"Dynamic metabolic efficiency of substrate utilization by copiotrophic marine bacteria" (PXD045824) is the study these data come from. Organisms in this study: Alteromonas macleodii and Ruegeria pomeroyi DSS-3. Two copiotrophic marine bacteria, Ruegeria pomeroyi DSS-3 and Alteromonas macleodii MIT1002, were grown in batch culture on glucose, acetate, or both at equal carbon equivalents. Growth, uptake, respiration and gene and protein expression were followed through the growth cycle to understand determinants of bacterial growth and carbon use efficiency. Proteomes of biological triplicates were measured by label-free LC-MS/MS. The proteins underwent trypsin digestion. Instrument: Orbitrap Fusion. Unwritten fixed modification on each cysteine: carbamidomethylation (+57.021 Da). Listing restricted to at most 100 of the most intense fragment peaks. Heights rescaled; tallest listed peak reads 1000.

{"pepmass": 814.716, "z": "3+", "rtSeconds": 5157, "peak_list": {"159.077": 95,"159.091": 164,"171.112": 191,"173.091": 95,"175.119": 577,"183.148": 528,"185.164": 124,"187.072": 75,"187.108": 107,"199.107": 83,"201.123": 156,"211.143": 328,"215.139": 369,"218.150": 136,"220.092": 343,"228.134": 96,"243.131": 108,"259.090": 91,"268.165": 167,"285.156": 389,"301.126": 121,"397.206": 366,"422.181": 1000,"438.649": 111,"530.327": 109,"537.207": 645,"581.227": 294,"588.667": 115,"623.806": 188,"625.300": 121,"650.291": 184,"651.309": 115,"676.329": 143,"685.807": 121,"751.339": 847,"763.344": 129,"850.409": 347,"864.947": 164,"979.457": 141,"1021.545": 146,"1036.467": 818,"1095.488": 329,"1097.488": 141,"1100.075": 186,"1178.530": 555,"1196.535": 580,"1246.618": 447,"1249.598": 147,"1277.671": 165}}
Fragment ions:
  175.119 y1 +R
  422.181 y3 +SC
  537.207 y4 +N(deam)
  650.291 y5 +L
  751.339 y6 +T
  850.409 y7 +V
  979.457 y8 +E
  1036.467 y9 +G
  1246.618 y11 +PI
  623.806 y11^2
  171.112 b2 +AV
  285.156 b3 +N
  1095.488 b11
  1196.535 b12 +T
  1178.530 b12-H2O
  159.077 internal-GE-CO
  183.148 internal-PI-CO
  187.072 internal-GE
  199.107 internal-TP
  201.123 internal-VT
  211.143 internal-PI
  215.139 internal-TL
  268.165 internal-PIG
  397.206 internal-PIGE
  581.227 internal-PSHGSD
Best match: AVNMPSHGSDVTPIGEVTLN(deam)SCR
Match confidence: 99%
Chemical formula: C100H164N30O37S2; Backbone bonds with an ion: 12 of 22; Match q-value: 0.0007; Measured neutral mass: 2441.126 Da; Stretches of unproven order: A1-V2, M4-V11, P13-I14, S21-C22